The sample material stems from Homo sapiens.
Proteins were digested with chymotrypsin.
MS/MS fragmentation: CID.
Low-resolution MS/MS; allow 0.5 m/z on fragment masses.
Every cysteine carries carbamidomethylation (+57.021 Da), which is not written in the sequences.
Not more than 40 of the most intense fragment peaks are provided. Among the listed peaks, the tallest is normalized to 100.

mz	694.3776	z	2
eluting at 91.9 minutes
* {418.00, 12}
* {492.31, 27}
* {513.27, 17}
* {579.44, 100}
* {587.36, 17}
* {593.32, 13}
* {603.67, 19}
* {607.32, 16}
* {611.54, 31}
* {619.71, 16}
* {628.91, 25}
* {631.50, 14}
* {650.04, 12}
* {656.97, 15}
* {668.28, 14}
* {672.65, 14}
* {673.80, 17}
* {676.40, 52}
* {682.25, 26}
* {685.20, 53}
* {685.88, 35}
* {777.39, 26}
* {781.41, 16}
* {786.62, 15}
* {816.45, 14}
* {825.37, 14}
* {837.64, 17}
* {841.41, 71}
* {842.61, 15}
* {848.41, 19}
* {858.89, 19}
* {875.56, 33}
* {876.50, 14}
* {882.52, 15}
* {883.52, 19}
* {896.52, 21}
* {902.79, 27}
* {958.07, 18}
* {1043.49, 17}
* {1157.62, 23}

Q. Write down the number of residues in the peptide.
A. 13 residues long.

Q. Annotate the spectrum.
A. 492.31 [y4]; 607.32 [y5]; 777.39 [y7]; 848.41 [y8]; 1157.62 [y11]; 579.44 [y11²⁺]; 668.28 [b7]; 781.41 [b8]; 896.52 [b9]; 593.32 [b6-H2O]; 685.20 [precursor-H2O²⁺]

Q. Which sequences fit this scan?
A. TEPVIAGLDPKTF
P(correct): 0.99
Lower-ranked matches: none close